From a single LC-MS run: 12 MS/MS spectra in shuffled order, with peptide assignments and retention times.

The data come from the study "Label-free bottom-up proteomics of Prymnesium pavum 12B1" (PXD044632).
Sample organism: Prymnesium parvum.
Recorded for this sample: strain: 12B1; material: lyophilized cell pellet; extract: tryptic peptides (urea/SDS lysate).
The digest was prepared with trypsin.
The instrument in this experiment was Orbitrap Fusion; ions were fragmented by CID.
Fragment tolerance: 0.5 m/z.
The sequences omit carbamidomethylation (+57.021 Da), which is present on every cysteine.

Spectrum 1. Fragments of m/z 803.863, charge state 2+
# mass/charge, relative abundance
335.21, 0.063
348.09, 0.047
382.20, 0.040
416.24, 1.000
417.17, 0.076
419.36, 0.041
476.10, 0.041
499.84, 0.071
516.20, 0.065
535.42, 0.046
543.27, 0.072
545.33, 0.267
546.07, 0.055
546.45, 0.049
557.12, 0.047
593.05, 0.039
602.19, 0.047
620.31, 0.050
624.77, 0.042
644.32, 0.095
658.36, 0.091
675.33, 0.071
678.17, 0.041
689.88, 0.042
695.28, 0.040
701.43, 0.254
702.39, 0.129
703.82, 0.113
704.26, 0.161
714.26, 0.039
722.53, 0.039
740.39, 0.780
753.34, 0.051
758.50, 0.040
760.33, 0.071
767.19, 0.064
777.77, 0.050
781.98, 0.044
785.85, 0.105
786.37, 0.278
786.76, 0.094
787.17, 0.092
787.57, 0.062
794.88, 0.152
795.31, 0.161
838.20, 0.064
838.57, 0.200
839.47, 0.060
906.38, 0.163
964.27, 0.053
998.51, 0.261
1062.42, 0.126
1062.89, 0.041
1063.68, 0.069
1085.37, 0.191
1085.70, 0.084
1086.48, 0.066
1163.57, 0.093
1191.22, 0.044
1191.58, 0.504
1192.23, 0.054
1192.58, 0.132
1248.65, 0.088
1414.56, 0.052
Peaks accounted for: 416.24 y4 | 545.33 y5 | 644.32 y6 | 701.43 y7 | 838.57 y8 | 998.51 y9 | 499.84 y9++ | 1085.70 y10 | 543.27 y10++ | 1248.65 y11 | 675.33 y12++ | 703.82 y13++ | 906.38 b8 | 1062.42 b10 | 1191.58 b11 | 1163.57 a11 | 794.88 precursor-H2O++ | 417.17 y4 isotope | 702.39 y7 isotope | 839.47 y8 isotope
Leading candidate: TVGTYSCHGVEPGSR - 0.99
tR = 32.0 min

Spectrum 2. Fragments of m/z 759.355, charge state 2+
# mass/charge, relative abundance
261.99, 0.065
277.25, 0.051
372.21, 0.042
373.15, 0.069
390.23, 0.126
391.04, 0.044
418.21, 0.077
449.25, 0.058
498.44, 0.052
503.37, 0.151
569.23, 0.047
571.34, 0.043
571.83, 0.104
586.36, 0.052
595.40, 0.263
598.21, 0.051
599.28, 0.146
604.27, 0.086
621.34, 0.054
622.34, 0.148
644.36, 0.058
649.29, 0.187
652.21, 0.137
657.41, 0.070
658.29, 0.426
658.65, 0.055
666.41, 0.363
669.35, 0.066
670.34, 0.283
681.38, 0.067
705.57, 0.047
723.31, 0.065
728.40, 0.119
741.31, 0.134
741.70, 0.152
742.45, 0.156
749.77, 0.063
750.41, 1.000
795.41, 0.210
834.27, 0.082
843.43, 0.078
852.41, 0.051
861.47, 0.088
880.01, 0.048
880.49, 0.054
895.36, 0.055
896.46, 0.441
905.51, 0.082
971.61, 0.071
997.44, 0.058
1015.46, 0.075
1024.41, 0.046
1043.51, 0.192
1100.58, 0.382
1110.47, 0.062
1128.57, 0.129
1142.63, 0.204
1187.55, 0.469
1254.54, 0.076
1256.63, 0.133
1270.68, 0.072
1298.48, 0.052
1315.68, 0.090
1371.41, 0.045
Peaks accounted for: 390.23 y3 | 503.37 y4 | 666.41 y5 | 795.41 y6 | 896.46 y7 | 1043.51 y8 | 1100.58 y9 | 1187.55 y10 | 1315.68 y11 | 658.29 y11++ | 418.21 b4 | 622.34 b6 | 723.31 b7 | 852.41 b8 | 1015.46 b9 | 1128.57 b10 | 1256.63 b11 | 372.21 y3-H2O | 373.15 y3-NH3 | 604.27 b6-H2O | 997.44 b9-H2O | 1110.47 b10-H2O | 649.29 y5-NH3 or y11-H2O++ | 750.41 precursor-H2O++ | 391.04 y3 isotope
Leading candidate: TTQSGFTEYLQDK - 0.99
tR = 74.1 min

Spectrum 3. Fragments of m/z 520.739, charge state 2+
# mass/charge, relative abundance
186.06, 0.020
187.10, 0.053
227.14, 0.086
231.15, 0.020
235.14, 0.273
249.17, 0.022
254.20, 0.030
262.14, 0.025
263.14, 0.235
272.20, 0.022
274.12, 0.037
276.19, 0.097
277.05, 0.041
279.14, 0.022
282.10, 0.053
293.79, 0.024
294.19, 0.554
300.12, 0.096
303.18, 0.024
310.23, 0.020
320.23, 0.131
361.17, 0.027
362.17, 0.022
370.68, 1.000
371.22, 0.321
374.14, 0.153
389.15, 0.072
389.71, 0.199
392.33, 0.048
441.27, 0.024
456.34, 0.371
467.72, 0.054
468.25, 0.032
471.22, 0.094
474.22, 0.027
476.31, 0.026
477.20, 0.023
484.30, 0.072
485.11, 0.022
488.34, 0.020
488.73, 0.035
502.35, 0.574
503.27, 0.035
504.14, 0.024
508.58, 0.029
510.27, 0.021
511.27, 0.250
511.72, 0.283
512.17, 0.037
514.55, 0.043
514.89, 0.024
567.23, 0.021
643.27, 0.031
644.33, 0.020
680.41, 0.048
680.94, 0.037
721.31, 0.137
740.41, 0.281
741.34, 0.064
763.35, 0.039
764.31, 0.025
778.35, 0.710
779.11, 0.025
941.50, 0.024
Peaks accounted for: 262.14 y2 | 510.27 y4 | 567.23 y5 | 721.31 y7 | 778.35 y8 | 389.71 y8++ | 941.50 y9 | 471.22 y9++ | 263.14 b2 | 320.23 b3 | 474.22 b5 | 456.34 b5-H2O | 235.14 a2 | 389.15 a4 | 511.72 precursor-H2O++
Leading candidate: VYGPGGTM[Oxidation]DK - 0.90
tR = 18.8 min

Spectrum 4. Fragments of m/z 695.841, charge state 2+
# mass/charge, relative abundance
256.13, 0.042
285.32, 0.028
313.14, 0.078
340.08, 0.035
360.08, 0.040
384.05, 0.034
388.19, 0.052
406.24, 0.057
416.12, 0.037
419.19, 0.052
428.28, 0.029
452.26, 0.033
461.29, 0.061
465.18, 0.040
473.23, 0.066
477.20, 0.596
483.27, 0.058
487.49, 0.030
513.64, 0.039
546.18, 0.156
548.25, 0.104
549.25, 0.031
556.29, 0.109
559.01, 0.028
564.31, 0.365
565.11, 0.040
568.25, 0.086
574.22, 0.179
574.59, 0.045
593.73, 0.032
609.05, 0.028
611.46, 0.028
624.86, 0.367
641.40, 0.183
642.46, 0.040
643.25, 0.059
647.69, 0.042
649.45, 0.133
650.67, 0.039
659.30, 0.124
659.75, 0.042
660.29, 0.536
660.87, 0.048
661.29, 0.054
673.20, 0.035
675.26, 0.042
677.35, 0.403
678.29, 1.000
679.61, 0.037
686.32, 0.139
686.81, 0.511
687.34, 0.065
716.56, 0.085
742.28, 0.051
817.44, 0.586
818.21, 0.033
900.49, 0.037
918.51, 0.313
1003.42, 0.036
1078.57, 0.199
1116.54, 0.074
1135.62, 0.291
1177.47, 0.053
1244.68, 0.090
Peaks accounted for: 388.19 y3 | 548.25 y4 | 649.45 y5 | 817.44 y7 | 918.51 y8 | 1078.57 y9 | 1135.62 y10 | 568.25 y10++ | 624.86 y11++ | 660.29 y12++ | 256.13 b3 | 313.14 b4 | 473.23 b5 | 574.22 b6 | 742.28 b8 | 1003.42 b10 | 1244.68 b12 | 900.49 y8-H2O | 556.29 b6-H2O | 285.32 a4 | 686.81 precursor-H2O++ | 549.25 y4 isotope
Leading candidate: AAIGCTPATCQIK - 0.99
tR = 44.7 min

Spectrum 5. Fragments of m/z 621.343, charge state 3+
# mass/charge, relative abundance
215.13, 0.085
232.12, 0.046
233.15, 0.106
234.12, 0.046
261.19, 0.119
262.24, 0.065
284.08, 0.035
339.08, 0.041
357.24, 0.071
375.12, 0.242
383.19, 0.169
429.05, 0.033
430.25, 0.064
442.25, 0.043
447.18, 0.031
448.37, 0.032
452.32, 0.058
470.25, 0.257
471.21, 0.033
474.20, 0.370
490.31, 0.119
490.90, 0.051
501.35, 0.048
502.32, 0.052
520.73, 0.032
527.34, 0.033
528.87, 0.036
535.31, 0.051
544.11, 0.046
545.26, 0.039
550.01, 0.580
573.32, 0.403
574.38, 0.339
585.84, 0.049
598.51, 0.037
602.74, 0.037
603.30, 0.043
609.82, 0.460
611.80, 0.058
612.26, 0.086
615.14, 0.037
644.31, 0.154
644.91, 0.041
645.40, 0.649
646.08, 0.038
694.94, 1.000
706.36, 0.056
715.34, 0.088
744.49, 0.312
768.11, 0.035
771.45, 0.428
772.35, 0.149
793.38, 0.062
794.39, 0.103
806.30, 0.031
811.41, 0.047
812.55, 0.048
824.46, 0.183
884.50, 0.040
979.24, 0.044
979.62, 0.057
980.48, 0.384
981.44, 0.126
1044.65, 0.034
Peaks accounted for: 284.08 y2 | 527.34 y5 | 383.19 y11+++ | 609.82 y12++ | 645.40 y13++ | 694.94 y14++ | 744.49 y15++ | 824.46 y16++ | 550.01 y16+++ | 215.13 b2 | 375.12 b3 | 474.20 b4 | 573.32 b5 | 644.31 b6 | 715.34 b7 | 612.26 b12++ | 794.39 b8-H2O
Leading candidate: DVCVVAAPTPLVLTAAHK - 0.99
tR = 85.8 min

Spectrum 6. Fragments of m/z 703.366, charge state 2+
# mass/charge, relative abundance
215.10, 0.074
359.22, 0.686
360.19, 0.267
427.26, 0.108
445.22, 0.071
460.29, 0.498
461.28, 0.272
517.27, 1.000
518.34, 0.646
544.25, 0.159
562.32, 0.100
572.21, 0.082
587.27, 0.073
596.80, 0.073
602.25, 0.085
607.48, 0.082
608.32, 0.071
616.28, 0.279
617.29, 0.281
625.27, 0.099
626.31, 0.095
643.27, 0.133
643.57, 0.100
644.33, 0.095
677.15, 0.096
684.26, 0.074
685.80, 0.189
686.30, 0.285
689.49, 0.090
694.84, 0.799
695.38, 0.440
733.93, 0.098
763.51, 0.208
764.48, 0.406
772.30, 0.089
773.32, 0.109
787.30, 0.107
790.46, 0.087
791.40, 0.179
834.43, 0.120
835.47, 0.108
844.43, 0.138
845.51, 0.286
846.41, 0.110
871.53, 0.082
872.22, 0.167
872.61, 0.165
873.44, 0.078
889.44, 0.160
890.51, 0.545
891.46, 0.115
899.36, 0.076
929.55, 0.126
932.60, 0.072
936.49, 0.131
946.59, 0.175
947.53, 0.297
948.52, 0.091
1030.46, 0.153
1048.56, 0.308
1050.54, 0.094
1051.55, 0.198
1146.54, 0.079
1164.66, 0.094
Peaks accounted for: 359.22 y3 | 460.29 y4 | 517.27 y5 | 616.28 y6 | 763.51 y7 | 834.43 y8 | 1050.54 y10 | 572.21 b5 | 643.27 b6 | 790.46 b7 | 889.44 b8 | 946.59 b9 | 1146.54 y11-NH3 | 625.27 b6-H2O | 772.30 b7-H2O | 871.53 b8-H2O | 215.10 a2 | 544.25 a5 | 694.84 precursor-H2O++
Leading candidate: ELIDTAFVGTPSR - 0.99
tR = 83.2 min

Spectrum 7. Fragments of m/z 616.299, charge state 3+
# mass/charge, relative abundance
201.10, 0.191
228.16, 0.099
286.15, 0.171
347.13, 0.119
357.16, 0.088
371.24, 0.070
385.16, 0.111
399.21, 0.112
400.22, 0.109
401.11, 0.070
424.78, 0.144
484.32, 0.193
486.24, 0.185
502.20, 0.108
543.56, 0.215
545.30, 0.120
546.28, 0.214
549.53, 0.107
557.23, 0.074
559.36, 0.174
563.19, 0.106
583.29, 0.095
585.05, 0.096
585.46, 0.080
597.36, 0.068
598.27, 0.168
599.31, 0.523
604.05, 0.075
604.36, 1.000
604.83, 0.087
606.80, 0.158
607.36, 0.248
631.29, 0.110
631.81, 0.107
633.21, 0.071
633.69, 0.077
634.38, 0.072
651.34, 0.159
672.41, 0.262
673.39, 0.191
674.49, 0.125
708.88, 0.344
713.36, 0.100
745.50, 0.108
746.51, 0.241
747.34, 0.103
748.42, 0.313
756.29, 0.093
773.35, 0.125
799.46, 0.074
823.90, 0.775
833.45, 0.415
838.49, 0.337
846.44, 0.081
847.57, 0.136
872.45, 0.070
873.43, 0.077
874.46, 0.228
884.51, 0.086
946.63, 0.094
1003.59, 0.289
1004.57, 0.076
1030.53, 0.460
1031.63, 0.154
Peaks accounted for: 545.30 y5 | 424.78 y7++ | 651.34 y11++ | 708.88 y12++ | 773.35 y13++ | 823.90 y14++ | 874.46 y15++ | 201.10 b2 | 756.29 b7 | 884.51 b8 | 799.46 b14-H2O++ | 546.28 b5 or y9++
Leading candidate: VTTEDPIQDFRPDTGR - 0.99
tR = 70.2 min

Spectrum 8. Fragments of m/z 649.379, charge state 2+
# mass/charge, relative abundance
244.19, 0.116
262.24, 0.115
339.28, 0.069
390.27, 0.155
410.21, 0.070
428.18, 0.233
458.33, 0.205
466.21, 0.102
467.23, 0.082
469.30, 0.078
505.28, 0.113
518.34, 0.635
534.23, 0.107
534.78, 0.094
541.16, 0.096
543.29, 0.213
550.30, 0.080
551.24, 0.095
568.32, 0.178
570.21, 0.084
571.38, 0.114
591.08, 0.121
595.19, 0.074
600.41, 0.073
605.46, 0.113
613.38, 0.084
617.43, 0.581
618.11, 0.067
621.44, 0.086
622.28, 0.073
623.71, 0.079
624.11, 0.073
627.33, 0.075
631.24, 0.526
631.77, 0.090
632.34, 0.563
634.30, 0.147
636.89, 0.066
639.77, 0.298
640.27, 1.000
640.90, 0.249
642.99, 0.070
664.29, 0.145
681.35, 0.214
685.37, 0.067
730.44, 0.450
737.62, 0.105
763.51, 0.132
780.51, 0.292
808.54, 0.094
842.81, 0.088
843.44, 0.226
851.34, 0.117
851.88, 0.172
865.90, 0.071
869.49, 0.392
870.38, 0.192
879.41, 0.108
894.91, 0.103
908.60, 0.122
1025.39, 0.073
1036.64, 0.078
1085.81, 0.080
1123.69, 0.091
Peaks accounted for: 262.24 y2 | 390.27 y3 | 518.34 y4 | 617.43 y5 | 730.44 y6 | 843.44 y7 | 543.29 y9++ | 568.32 b5 | 681.35 b6 | 780.51 b7 | 908.60 b8 | 1036.64 b9 | 1123.69 b10 | 244.19 y2-H2O | 550.30 b5-H2O | 551.24 b5-NH3 | 763.51 b7-NH3 | 640.27 precursor-H2O++
Leading candidate: VLNQLLVQQSR - 0.99
tR = 65.1 min

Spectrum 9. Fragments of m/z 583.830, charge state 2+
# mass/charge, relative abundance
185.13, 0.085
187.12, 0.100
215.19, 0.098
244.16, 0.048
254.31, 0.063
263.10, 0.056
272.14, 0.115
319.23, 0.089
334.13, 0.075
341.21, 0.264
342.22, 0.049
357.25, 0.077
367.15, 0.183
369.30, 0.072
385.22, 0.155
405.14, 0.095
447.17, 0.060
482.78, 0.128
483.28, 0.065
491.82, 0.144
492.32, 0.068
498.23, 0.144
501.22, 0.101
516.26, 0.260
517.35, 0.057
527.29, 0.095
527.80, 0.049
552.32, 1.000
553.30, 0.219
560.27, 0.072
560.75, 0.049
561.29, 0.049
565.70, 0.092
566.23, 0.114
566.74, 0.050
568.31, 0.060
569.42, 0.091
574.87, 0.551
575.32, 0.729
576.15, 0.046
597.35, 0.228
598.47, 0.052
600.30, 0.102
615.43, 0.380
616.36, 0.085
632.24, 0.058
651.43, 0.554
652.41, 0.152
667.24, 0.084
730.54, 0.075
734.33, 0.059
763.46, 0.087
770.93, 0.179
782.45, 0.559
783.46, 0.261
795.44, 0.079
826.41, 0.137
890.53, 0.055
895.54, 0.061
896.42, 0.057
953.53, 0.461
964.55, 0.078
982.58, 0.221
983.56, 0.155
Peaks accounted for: 341.21 y3 | 552.32 y5 | 651.43 y6 | 782.45 y7 | 982.58 y9 | 491.82 y9++ | 527.29 y10++ | 185.13 b2 | 272.14 b3 | 385.22 b4 | 516.26 b5 | 615.43 b6 | 826.41 b8 | 964.55 y9-H2O | 367.15 b4-H2O | 498.23 b5-H2O | 597.35 b6-H2O | 357.25 a4 | 574.87 precursor-H2O++ | 517.35 b5 isotope | 553.30 y5 isotope | 598.47 b6-H2O isotope | 616.36 b6 isotope | 652.41 y6 isotope | 783.46 y7 isotope | 983.56 y9 isotope
Leading candidate: LASLMVPNPPK - 0.99
tR = 70.6 min

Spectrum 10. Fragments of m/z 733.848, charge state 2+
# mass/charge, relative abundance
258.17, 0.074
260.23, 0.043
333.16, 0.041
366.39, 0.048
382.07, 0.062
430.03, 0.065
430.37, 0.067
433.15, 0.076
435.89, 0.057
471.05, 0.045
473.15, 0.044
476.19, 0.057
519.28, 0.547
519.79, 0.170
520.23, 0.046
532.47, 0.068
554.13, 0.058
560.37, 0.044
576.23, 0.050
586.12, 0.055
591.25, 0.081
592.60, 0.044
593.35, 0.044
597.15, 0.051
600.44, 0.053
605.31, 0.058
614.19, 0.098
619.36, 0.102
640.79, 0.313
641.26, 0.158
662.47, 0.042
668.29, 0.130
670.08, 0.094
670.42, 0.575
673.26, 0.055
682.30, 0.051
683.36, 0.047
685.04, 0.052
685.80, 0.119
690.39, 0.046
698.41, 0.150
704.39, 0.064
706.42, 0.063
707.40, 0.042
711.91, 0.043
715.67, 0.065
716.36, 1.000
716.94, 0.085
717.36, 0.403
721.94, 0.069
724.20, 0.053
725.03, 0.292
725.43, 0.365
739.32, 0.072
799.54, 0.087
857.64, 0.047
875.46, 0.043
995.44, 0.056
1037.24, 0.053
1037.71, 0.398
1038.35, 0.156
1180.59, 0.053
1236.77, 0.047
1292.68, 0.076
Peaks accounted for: 668.29 y6 | 471.05 y9++ | 1037.71 y10 | 640.79 y13++ | 698.41 y14++ | 258.17 b3 | 614.19 b7 | 799.54 b9 | 1292.68 b14 | 519.28 y10++ or b11++ | 725.03 precursor-H2O++
Leading candidate: ADAGDPSNAHTAAIR - 0.99
tR = 22.0 min

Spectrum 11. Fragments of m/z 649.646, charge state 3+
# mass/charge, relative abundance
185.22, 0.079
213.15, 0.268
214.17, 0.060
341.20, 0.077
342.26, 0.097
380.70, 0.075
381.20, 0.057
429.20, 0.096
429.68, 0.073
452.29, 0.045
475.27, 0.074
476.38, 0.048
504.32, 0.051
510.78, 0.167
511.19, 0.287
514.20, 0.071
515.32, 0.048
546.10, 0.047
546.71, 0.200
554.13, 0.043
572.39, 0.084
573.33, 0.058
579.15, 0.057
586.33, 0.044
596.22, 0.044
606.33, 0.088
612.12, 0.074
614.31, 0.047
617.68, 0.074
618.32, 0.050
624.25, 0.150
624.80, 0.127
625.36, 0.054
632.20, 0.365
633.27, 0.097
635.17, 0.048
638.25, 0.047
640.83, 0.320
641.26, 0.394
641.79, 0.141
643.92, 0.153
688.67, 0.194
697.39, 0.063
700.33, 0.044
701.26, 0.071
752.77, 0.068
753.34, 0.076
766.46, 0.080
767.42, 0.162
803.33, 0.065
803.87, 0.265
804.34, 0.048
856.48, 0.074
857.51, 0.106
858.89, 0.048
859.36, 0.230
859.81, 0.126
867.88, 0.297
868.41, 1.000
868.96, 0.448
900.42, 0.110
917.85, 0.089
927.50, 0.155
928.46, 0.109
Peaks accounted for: 452.29 y3 | 857.51 y7 | 511.19 y8++ | 546.71 y9++ | 624.25 y11++ | 688.67 y12++ | 803.87 y14++ | 867.88 y15++ | 917.85 y16++ | 213.15 b2 | 342.26 b3 | 572.39 b5 | 700.33 b6 | 856.48 b8 | 927.50 b9 | 185.22 a2 | 429.20 y7++ or b8++ | 606.33 y5-NH3 or y16-H2O+++ | 643.92 precursor-H2O+++ | 928.46 b9 isotope
Leading candidate: IVETEQGVAYPHNGNYR - 0.99
tR = 47.9 min

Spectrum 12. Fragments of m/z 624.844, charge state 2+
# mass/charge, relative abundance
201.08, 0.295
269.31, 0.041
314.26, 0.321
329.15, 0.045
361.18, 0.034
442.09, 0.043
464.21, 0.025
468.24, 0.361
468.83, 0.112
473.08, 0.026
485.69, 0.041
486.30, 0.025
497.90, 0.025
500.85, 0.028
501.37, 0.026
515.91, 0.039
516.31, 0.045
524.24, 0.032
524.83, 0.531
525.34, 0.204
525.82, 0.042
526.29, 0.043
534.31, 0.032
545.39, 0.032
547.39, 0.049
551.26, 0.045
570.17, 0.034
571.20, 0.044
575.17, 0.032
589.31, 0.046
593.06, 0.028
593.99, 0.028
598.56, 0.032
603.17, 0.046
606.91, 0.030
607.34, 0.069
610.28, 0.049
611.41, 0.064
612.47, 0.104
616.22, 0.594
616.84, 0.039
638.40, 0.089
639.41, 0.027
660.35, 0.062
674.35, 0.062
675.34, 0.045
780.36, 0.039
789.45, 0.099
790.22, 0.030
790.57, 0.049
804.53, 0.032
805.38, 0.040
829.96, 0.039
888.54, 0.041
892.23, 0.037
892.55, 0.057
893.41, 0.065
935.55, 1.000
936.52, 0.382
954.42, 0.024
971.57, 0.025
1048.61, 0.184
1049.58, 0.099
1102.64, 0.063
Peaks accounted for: 464.21 y4 | 551.26 y5 | 638.40 y6 | 935.55 y9 | 468.24 y9++ | 1048.61 y10 | 524.83 y10++ | 201.08 b2 | 314.26 b3 | 611.41 b6 | 1102.64 b11 | 534.31 y5-NH3 | 616.22 precursor-H2O++ | 639.41 y6 isotope | 936.52 y9 isotope | 1049.58 y10 isotope
Leading candidate: TVLPSLSSM[Oxidation]AVK - 0.99
tR = 66.1 min